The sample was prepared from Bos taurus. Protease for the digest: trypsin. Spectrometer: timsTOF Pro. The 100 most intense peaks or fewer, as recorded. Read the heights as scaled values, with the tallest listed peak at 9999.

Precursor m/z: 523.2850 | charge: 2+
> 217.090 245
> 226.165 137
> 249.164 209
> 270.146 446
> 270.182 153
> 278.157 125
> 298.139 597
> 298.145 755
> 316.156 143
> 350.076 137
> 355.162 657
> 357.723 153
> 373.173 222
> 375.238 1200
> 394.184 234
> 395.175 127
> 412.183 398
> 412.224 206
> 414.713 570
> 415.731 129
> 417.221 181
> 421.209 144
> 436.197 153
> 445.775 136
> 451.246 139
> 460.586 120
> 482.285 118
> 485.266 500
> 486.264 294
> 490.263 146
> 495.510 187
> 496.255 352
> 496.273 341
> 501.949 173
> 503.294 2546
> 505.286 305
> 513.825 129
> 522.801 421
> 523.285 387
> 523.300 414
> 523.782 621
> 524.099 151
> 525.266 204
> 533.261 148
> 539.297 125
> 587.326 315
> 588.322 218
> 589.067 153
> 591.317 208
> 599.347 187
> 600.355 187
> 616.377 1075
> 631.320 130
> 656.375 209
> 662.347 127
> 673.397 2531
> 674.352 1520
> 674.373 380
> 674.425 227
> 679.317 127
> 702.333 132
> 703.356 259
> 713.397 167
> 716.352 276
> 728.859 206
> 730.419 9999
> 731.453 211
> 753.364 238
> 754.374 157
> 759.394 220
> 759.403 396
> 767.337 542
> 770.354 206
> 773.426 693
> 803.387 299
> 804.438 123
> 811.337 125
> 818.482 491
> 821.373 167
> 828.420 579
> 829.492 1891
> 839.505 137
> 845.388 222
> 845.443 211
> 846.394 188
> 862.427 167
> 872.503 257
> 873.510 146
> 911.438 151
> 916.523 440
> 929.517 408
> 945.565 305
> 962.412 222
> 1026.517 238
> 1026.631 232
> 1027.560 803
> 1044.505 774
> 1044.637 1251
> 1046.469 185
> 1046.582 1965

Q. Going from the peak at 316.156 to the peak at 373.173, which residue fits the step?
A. A difference of 57.017 is observed; it matches glycine (G), residue mass 57.021.

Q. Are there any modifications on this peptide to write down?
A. No, nothing to report.

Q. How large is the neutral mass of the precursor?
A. Result 1044.555 Da; calc: (m/z − 1.00728) × 2.

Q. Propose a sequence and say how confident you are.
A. ESVGGLQTVR, very high

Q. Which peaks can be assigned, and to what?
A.
mz,ion
298.139,b3-H2O+
316.156,b3+
355.162,b4-H2O+
373.173,b4+
375.238,y3+
412.183,b5-H2O+
503.294,y4+
523.285,prec++
525.266,b6-H2O+
599.347,y5-NH3+
616.377,y5+
656.375,y6-NH3+
673.397,y6+
713.397,y7-NH3+
730.419,y7+
829.492,y8+
916.523,y9+